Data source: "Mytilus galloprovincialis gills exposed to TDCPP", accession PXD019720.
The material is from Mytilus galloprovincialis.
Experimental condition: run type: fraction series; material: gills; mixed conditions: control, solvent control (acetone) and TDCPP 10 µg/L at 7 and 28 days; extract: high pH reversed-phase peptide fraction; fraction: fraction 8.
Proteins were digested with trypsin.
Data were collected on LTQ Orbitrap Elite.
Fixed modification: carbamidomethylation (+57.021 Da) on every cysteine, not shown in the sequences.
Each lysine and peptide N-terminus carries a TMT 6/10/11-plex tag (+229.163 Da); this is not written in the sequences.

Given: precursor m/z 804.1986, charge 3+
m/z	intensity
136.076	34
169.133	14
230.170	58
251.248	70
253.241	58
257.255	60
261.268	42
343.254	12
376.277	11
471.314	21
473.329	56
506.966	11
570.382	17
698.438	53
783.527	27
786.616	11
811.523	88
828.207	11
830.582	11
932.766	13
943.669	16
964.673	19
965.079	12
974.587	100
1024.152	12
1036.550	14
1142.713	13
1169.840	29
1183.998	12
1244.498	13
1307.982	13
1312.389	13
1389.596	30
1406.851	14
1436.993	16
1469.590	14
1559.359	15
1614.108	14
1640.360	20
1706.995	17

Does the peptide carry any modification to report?
No modifications to list.

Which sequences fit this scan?
  LQVAGLYPVAILIKPK [confident]

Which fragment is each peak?
y1 at 376.277 | y2 at 473.329 | y3 at 830.582 | y4 at 943.669 | y6 at 1169.840 | y9 at 1436.993 | b1 at 343.254 | b2 at 471.314 | b3 at 570.382 | b5 at 698.438 | b6 at 811.523 | b7 at 974.587 | a6 at 783.527 | imm Y at 136.076 | tag ion at 230.170

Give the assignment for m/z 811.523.
m/z 811.523 is identified as b6, representing the first 6 residues (LQVAGL), charge 1+.